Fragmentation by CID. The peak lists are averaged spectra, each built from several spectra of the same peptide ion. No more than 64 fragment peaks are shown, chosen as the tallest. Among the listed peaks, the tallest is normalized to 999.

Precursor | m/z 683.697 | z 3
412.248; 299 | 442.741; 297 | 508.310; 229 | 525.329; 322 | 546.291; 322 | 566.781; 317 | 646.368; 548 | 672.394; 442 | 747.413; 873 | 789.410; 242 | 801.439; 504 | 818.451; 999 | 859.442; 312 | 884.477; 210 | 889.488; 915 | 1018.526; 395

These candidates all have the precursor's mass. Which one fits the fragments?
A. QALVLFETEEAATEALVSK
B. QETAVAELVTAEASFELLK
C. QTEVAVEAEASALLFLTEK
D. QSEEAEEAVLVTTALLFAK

QALVLFETEEAATEALVSK (A). Compare the matched b and y ions: 9 for A, 0 for B, 0 for C and 0 for D.

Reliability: secure
Identified fragments: 818.451: y8 | 889.488: y9 | 747.413: y7 | 646.368: y6 | 801.439: b7 | 672.394: b6 | 1018.526: y10 | 525.329: b5 | 412.248: b4 | 508.310: b5-NH3 | 884.477: b8-H2O